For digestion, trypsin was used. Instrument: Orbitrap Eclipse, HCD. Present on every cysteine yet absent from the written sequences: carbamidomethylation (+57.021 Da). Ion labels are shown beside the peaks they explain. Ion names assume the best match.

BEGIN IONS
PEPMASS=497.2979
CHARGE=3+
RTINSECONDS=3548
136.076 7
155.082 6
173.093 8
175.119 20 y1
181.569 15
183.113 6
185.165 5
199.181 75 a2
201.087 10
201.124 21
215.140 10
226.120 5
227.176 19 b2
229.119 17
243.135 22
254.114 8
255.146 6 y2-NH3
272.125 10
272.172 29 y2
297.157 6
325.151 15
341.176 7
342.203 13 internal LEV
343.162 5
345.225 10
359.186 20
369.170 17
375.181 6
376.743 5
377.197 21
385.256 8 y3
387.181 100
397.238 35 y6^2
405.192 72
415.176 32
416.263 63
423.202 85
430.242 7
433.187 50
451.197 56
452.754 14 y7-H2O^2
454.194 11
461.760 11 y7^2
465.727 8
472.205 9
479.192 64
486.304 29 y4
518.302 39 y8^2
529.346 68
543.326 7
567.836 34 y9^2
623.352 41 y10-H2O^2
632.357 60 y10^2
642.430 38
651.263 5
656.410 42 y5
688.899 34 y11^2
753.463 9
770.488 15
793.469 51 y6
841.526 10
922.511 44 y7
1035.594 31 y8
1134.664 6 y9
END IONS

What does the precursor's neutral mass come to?
The calculation (m/z − 1.00728) × 3 returns 1488.872 Da.

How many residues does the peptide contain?
A total of 12 residues.

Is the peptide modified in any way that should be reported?
Yes, report acetylation on K8.

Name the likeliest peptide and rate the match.
LLEVLEHK[Acetyl]TIPR (confidence 99%)